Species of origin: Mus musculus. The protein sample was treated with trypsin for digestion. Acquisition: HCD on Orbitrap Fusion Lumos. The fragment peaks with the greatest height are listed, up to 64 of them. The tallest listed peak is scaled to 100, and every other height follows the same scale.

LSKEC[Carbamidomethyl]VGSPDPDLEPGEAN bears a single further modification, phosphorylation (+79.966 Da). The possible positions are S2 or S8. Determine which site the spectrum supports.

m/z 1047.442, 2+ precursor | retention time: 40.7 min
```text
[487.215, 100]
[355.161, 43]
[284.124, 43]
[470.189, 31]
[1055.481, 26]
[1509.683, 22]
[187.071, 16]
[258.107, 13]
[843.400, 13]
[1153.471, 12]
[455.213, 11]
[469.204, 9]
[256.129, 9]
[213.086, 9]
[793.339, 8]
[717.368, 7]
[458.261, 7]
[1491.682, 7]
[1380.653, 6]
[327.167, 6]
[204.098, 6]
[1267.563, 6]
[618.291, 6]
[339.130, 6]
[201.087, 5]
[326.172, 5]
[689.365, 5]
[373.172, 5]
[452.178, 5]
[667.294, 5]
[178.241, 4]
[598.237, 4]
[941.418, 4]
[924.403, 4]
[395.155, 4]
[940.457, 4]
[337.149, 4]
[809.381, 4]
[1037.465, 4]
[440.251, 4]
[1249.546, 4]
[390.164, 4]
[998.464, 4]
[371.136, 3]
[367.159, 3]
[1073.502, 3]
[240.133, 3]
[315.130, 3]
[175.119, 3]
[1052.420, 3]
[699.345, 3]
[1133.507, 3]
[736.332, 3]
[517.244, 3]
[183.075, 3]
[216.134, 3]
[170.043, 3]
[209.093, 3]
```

Localized to S8: LSKEC[Carbamidomethyl]VGS[Phospho]PDPDLEPGEAN. Localization to S8 is in line with b4 at 458.261, b5 at 618.291 and b6 at 717.368; localization to S2 is not.

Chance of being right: 99%
Interpreted peaks: 204.098 -> y2, 390.164 -> y4, 487.215 -> y5, 941.418 -> y9, 458.261 -> b4, 618.291 -> b5, 717.368 -> b6, 1153.471 -> b10, 187.071 -> y2-NH3, 315.130 -> y3-H2O, 469.204 -> y5-H2O, 470.189 -> y5-NH3, 598.237 -> y6-H2O, 924.403 -> y9-NH3, 440.251 -> b4-H2O, 699.345 -> b6-H2O, 843.400 -> b8-H3PO4, 940.457 -> b9-H3PO4, 1055.481 -> b10-H3PO4, 1267.563 -> b12-H3PO4, 1380.653 -> b13-H3PO4, 1509.683 -> b14-H3PO4, 689.365 -> a6, 998.464 -> prec-H3PO4²⁺, 183.075 -> EA-H2O internal, 201.087 -> EA internal, 213.086 -> PD internal, 216.134 -> SK internal, 258.107 -> GEA internal, 284.124 -> EPG internal, 326.172 -> PDL internal, 355.161 -> PGEA internal, 455.213 -> PDLE internal, 517.244 -> KEC[Carbamidomethyl]V internal, 667.294 -> PDPDLE internal